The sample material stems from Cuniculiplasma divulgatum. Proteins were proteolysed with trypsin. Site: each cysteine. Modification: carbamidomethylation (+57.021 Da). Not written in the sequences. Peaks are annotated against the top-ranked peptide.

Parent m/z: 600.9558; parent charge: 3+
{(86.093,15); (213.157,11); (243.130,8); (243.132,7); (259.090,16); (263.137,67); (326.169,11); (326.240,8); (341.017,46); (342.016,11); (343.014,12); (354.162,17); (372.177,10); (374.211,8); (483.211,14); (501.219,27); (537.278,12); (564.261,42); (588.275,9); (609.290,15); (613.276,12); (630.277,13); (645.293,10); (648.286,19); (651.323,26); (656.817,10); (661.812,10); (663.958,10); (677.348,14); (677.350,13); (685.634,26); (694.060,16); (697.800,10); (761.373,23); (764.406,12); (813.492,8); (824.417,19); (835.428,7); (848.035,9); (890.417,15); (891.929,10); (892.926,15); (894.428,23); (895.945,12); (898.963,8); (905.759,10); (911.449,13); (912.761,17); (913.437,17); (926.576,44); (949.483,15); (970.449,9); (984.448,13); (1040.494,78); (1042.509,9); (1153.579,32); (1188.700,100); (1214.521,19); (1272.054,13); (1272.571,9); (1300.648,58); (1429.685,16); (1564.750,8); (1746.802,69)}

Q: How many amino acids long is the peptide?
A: The peptide has 15 residues.

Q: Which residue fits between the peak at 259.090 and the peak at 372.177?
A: Gap of 113.087 observed, consistent with residue mass 113.084 for leucine or isoleucine (L/I).

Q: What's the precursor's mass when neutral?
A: Take the m/z, subtract 1.00728, multiply what remains by 3, and you get 1799.846 Da.

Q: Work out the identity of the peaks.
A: 564.261 = y(5) | 677.348 = y(6) +I | 824.417 = y(7) +F | 911.449 = y(8) +S | 1040.494 = y(9) +E | 1153.579 = y(10) +L | 1300.648 = y(11) +F | 1429.685 = y(12) +E | 259.090 = b(2) +EE | 372.177 = b(3) +L | 501.219 = b(4) +E | 648.286 = b(5) +F | 761.373 = b(6) +L | 890.417 = b(7) +E | 894.428 = y(8)-NH3 | 354.162 = b(3)-H2O | 483.211 = b(4)-H2O | 630.277 = b(5)-H2O

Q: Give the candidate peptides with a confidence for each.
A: EELEFLESFINSSEK - 99%